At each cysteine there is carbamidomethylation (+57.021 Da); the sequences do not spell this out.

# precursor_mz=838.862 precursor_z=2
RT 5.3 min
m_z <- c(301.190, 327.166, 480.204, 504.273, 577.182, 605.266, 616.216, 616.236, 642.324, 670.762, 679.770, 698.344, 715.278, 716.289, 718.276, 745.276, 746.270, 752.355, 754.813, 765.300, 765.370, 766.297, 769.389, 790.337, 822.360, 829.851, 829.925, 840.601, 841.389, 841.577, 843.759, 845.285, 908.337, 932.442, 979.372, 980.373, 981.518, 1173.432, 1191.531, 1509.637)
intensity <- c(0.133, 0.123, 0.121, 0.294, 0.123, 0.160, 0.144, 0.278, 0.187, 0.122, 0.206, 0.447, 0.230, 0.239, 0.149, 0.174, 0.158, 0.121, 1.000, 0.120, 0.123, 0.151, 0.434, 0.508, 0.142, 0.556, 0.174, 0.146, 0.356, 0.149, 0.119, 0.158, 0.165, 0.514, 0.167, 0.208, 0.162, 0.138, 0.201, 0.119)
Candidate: PATGCEEYAGHGQATK
ID confidence: secure
Runners-up: n/a
Mods: only the fixed ones
Molecular formula: C69H105N21O26S
Share of listed intensity explained: 51%
Bond coverage: 9 of 15
Neutral mass: 1675.709 Da
Explained peaks: 754.813 y14^2+; 829.851 parent-H2O^2+; 932.442 y9; 790.337 y15^2+; 769.389 y8; 504.273 y5; 616.236 b6; 679.770 b13^2+; 745.276 b7; 979.372 b9; 908.337 b8; 327.166 b4; 670.762 b13-H2O^2+; 752.355 y8-NH3

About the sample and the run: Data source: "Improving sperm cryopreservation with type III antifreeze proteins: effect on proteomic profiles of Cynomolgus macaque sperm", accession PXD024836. Recorded for this sample: organism: Macaca fascicularis; material: sperm. Digestion was done with trypsin. The data come from timsTOF Pro.